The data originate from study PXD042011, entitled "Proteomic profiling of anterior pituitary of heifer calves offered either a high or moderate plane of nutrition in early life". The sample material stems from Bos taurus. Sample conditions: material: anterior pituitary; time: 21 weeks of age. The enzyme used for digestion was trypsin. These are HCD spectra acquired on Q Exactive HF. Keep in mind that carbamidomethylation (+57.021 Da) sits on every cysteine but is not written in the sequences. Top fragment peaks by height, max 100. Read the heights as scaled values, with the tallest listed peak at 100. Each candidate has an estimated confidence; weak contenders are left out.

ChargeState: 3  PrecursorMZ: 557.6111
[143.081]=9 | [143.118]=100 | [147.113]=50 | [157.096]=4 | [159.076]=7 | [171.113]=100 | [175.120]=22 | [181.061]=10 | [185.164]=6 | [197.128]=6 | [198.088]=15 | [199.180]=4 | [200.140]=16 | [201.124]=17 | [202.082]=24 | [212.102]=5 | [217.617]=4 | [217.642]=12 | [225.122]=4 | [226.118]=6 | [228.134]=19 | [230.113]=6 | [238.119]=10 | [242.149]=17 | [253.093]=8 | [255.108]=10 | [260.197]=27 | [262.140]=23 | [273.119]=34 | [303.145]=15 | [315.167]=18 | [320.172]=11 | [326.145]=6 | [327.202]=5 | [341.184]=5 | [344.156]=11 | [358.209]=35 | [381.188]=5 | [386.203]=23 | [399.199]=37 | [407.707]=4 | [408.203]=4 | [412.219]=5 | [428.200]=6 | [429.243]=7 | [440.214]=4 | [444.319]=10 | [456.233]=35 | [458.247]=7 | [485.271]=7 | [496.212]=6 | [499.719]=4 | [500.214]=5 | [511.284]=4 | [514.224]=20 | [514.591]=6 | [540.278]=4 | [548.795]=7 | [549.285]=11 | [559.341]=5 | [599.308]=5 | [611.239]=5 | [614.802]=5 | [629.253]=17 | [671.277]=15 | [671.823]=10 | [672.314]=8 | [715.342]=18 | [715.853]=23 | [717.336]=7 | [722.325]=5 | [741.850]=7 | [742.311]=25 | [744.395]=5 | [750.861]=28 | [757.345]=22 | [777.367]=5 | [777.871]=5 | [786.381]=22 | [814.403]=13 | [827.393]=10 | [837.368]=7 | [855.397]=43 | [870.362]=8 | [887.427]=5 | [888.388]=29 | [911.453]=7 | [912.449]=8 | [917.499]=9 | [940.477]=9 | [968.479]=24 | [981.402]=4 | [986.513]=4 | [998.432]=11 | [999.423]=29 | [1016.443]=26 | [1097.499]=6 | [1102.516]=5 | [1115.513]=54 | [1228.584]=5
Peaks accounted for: 147.113 y1 +K, 262.140 y2 +D, 399.199 y3 +H, 514.224 y4 +D, 629.253 y5 +D, 757.345 y6 +K, 888.388 y7 +M, 1016.443 y8 +Q, 1115.513 y9 +V, 614.802 y10 2+ +I, 671.823 y11 2+ +N, 715.342 y12 2+ +S, 750.861 y13 2+ +A, 786.381 y14 2+ +A, 171.113 b2 +VA, 242.149 b3 +A, 381.188 y3-H2O, 496.212 y4-H2O, 611.239 y5-H2O, 998.432 y8-H2O, 999.423 y8-NH3, 499.719 y8-H2O 2+, 500.214 y8-NH3 2+, 1097.499 y9-H2O, 741.850 y13-H2O 2+, 777.367 y14-H2O 2+, 777.871 y14-NH3 2+, 143.118 a2, 143.081 internal AA, 159.076 internal AS, 200.140 internal NI-CO, 202.082 internal SN, 212.102 internal AAS-H2O, 228.134 internal NI, 230.113 internal AAS, 253.093 internal DH, 255.108 internal ASN-H2O, 273.119 internal ASN, 315.167 internal SNI, 327.202 internal NIV, 344.156 internal AASN, 386.203 internal ASNI
Peptide matches:
#1 VAASNIVQMKDDHDK	very strong
PTMs: none
Formula: C69H115N21O25S
Theoretical neutral mass: 1669.8094 Da
Bonds covered: 14 of 14